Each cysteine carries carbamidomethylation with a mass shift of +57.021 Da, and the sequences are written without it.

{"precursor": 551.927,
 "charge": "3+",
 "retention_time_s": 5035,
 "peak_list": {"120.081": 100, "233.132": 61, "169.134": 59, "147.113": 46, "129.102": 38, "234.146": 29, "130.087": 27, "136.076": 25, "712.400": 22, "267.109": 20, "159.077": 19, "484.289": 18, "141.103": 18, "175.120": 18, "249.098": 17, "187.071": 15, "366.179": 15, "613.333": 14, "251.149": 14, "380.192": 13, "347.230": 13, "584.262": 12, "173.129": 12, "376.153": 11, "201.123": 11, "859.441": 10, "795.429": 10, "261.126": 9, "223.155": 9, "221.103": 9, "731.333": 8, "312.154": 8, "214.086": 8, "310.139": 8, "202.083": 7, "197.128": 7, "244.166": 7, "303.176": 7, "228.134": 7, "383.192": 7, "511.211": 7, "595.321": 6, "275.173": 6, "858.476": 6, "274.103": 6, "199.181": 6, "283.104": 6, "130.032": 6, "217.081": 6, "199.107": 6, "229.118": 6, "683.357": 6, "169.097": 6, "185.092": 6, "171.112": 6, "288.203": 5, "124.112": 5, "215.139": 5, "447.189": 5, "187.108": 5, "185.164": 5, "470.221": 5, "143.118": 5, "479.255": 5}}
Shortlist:
1. M[Oxidation]IDASNFM[Oxidation]VEHLSK (0.99)
Chemical formula: C70H112N18O24S2
Matched intensity: 67%
Bonds covered: 10 of 13
Protein's organism: Caenorhabditis elegans
Neutral mass: 1652.759 Da
Order not fixed by the main ion series: M1-I2, S5-F7
Labelled peaks: 147.113 = y(1) | 234.146 = y(2) | 347.230 = y(3) | 484.289 = y(4) | 613.333 = y(5) | 712.400 = y(6) | 859.441 = y(7) | 261.126 = b(2) | 376.153 = b(3) | 447.189 = b(4) | 129.102 = y(1)-H2O | 130.087 = y(1)-NH3 | 595.321 = y(5)-H2O | 197.128 = b(2)-CH4SO | 312.154 = b(3)-CH4SO | 383.192 = b(4)-CH4SO | 731.333 = b(7)-CH4SO | 233.132 = a(2) | 159.077 = int AS | 173.129 = int LS-CO | 187.071 = int DA | 201.123 = int LS | 202.083 = int SN | 223.155 = int HL-CO | 229.118 = int ID | 249.098 = int EH-H2O | 251.149 = int HL | 267.109 = int EH | 274.103 = int DAS | 366.179 = int VEH | 380.192 = int EHL | 120.081 = immonium F

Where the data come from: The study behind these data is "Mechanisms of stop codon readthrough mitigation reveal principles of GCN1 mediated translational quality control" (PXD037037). The study's record names Caenorhabditis elegans and Homo sapiens. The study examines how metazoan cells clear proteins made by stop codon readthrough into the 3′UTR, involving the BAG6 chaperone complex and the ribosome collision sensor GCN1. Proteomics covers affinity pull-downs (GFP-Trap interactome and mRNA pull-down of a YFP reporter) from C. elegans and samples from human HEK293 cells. Proteins were subjected to digestion with trypsin. Instrument: Q Exactive HF (fragmentation by HCD).